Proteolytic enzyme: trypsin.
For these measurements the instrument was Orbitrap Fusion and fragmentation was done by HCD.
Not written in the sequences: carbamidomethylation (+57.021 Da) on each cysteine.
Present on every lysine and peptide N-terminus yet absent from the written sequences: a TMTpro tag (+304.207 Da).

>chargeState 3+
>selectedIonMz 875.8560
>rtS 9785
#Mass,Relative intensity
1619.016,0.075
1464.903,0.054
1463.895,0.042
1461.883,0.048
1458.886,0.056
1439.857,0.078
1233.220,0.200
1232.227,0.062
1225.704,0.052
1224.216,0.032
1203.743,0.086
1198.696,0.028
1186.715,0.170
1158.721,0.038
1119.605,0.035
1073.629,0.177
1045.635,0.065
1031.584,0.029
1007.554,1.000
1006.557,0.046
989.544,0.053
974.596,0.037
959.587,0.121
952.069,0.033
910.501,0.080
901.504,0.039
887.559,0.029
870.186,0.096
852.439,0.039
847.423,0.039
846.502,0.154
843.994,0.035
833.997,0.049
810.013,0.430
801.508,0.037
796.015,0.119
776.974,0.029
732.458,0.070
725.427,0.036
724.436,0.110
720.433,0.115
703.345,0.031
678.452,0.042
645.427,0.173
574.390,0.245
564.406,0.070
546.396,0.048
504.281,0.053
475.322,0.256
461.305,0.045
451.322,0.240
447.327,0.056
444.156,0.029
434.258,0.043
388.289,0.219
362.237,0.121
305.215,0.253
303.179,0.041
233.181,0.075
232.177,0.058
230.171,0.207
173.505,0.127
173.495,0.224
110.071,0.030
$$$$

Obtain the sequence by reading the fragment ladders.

Precursor m/z 875.8560, charge 3+, neutral mass 2624.546 Da.

Here is the y series, read from the C-terminus and starting from water plus a proton (19.018):
y1 451.322: +432.304 = K(+304.21)
y2 564.406: +113.084 = L/I
y3 724.436: +160.030 = C(+57.02)
y ion 910.501: +186.065 = possibly W, or A + D, or E + G
y ion 1007.554: +97.053 = P
y ion 1439.857: +432.303 = K(+304.21)
From the end of the y ladder to the whole peptide (MH+): 1185.70 = an open gap

The b ions, taken from the N-terminus, build up from a proton (1.007):
b1 362.237: +361.230 = G with the terminal +304.21
b2 475.322: +113.085 = L/I
b3 574.390: +99.068 = V
b4 645.427: +71.037 = A
b5 732.458: +87.031 = S
b6 846.502: +114.044 = N
b7 959.587: +113.085 = L/I
b8 1073.629: +114.042 = N
b9 1186.715: +113.086 = L/I
b10 1619.016: +432.301 = K(+304.21)

Together the steps give GLVASNLNLKP[186.065 Da]CLK, with each open stretch written as its mass. Each L may be isoleucine.

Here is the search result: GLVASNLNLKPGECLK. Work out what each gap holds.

GE accounts for the 186.065 gap (calc. 186.064).
The whole peptide comes to 2624.551 Da, against 2624.546 measured.

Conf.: 99%
Ions assigned: 305.215 intact tag, 362.237 b1, 444.156 int PGEC, 447.327 a2, 451.322 y1, 475.322 b2, 504.281 y6++, 546.396 a3, 564.406 y2, 574.390 b3, 645.427 b4, 720.433 y7++, 724.436 y3, 732.458 b5, 776.974 y8++, 810.013 b10++, 833.997 y9++, 846.502 b6, 870.186 precursor-NH3+++, 910.501 y5, 959.587 b7, 989.544 y6-H2O, 1007.554 y6, 1031.584 b14++, 1045.635 a8, 1073.629 b8, 1158.721 a9, 1186.715 b9, 1439.857 y7, 1619.016 b10